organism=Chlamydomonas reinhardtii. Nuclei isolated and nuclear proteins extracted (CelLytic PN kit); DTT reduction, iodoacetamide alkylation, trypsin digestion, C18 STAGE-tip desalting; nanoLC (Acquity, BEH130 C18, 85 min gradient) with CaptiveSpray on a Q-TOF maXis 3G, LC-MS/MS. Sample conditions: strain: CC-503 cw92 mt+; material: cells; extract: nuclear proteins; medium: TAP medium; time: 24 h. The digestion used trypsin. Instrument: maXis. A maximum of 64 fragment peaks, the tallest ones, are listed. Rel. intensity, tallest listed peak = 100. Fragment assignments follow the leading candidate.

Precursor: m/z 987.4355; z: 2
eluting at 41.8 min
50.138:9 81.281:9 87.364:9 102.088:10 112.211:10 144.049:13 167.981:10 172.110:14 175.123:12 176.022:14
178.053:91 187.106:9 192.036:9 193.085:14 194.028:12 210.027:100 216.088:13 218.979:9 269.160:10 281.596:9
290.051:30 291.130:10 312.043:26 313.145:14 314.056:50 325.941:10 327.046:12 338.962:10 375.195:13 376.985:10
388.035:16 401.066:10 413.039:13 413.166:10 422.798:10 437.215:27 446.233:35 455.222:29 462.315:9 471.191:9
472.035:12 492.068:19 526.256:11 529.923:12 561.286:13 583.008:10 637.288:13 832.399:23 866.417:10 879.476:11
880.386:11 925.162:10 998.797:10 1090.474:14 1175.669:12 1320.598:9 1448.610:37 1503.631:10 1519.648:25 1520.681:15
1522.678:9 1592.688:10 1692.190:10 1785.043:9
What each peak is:
y3 375.195
y4 446.233
y10 1090.474
y13 1448.610
y14 1519.648
b4 313.145
b6 455.222
b7 526.256
b6-H2O 437.215
b8-H2O 637.288
b10-H2O 866.417
Hits:
1. TGGPAAAEQTEEAEADAAER (prob. 90%)
Modified residues: none
Monoisotopic mass: 1972.8610 Da
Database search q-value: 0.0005
From protein: Uncharacterized protein (CHLRE_10g442000v5, A0A2K3DAK5)
Position in protein: 303-322
Observed mass: 1972.856 Da